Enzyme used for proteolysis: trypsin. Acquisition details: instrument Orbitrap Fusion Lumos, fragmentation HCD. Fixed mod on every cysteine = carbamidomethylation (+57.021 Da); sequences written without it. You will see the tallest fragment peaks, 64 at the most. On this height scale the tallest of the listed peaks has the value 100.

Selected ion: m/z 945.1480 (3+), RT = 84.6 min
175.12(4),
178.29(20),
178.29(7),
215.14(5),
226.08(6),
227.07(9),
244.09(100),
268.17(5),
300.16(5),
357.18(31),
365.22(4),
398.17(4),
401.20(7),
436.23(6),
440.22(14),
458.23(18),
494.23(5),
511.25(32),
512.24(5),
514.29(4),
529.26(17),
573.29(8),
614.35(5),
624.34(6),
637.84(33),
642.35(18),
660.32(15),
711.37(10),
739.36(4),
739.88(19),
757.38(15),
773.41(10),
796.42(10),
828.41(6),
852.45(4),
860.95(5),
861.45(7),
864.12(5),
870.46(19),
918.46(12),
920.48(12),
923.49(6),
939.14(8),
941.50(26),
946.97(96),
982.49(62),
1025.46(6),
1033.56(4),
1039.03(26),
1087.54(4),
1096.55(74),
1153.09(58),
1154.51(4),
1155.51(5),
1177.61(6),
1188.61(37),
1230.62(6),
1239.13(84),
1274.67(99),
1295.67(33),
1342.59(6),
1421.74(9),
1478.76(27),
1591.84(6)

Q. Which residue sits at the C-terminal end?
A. Arginine (R).

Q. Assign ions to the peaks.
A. 175.12 y1, 215.14 int IT, 226.08 b2-H2O, 227.07 b2-NH3, 244.09 b2, 300.16 int ALD, 357.18 b3, 401.20 int TALD, 436.23 y3, 440.22 b4-H2O, 458.23 b4, 511.25 b5-H2O, 512.24 b5-NH3, 529.26 b5, 573.29 y4, 614.35 a6, 624.34 b6-H2O, 637.84 y11 2+, 642.35 b6, 660.32 y5, 711.37 y12 2+, 739.36 b7-H2O, 739.88 y13 2+, 757.38 b7, 773.41 y6, 796.42 y14 2+, 852.45 b8-H2O, 860.95 y15 2+, 861.45 y15 2+ 13C, 864.12 y24 3+, 870.46 b8, 918.46 y16 2+, 920.48 y7, 923.49 b9-H2O, 939.14 parent-H2O 3+, 941.50 b9, 946.97 y17 2+, 982.49 y18 2+, 1033.56 y8, 1039.03 y19 2+, 1087.54 y20-H2O 2+, 1096.55 y20 2+, 1153.09 y21 2+, 1177.61 y10, 1188.61 y22 2+, 1230.62 y23-NH3 2+, 1239.13 y23 2+, 1274.67 y11, 1295.67 y24 2+, 1421.74 y12, 1478.76 y13, 1591.84 y14

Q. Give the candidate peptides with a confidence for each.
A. DQITALDLAGDELGFPGSLFLSHFNR
Probability correct: 0.99